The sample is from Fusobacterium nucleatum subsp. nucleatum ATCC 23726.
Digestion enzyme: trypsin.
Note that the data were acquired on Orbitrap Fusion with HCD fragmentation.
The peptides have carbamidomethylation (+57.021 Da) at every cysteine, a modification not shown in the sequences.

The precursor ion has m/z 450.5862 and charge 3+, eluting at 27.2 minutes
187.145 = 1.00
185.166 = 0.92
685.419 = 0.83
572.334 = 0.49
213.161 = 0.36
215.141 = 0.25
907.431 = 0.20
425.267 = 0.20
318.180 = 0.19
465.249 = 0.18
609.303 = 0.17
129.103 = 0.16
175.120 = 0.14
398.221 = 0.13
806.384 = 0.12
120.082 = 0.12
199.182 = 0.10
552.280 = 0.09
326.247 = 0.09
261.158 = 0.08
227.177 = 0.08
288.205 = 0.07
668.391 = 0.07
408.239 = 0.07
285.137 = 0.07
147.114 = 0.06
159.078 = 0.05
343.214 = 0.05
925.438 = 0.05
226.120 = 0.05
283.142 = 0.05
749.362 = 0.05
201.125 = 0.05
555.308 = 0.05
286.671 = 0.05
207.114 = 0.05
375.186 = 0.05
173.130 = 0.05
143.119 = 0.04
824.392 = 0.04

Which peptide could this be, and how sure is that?
VILVTGGTGSFGNK (0.99)

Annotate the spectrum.
147.114 [y1], 261.158 [y2], 318.180 [y3], 465.249 [y4], 552.280 [y5], 609.303 [y6], 824.392 [y9], 925.438 [y10], 213.161 [b2], 326.247 [b3], 129.103 [y1-H2O], 749.362 [y8-H2O], 375.186 [y8-H2O++], 806.384 [y9-H2O], 907.431 [y10-H2O], 185.166 [a2], 159.078 [internal TG], 173.130 [internal VT-CO], 199.182 [internal IL-CO], 201.125 [internal VT], 227.177 [internal IL], 120.082 [immonium F]

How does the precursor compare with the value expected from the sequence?
With a calculated m/z of 450.5856, the error comes to +1.3 ppm.

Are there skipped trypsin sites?
It has none.

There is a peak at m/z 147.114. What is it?
m/z 147.114, ion y1, the last residue (K), charge 1+.